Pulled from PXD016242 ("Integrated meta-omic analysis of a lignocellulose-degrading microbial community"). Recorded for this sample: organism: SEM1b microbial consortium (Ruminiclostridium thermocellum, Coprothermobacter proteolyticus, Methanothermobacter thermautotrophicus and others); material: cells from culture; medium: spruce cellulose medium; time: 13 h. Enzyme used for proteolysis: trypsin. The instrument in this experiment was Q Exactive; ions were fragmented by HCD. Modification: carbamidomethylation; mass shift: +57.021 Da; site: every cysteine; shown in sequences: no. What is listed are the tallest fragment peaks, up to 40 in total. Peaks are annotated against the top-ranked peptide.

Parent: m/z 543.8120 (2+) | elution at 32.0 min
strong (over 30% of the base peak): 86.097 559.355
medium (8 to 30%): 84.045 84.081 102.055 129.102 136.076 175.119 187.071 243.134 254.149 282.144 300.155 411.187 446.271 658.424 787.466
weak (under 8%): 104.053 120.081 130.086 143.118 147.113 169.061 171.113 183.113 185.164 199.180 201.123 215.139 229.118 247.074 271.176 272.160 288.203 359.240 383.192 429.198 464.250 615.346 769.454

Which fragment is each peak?
y1+ +R: 175.119
y2+ +I: 288.203
y3+ +A: 359.240
y4+ +S: 446.271
y5+ +L: 559.355
y6+ +V: 658.424
y7+ +E: 787.466
b2+ +EG: 187.071
b3+ +L: 300.155
b4+ +E: 429.198
y2-NH3+: 271.176
y7-H2O+: 769.454
b2-H2O+: 169.061
b3-H2O+: 282.144
b4-H2O+: 411.187
a1+: 102.055
a3+: 272.160
int(GL-CO): 143.118
int(GL): 171.113
int(LS-H2O): 183.113
int(LS): 201.123
int(LE-CO): 215.139
int(EV): 229.118
int(LE): 243.134
imm E-H2O: 84.045
imm L/I: 86.097

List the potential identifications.
EGLEVLSAIR (very strong, 99%)

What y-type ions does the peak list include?
y1, y2, y3, y4, y5, y6 and y7.

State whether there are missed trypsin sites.
No.

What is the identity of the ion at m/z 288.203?
What appears at m/z 288.203 is y2+, namely the last 2 residues (IR), charge 1+.

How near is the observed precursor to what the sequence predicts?
The calculated value is m/z 543.8113, and the resulting error is +1.3 ppm.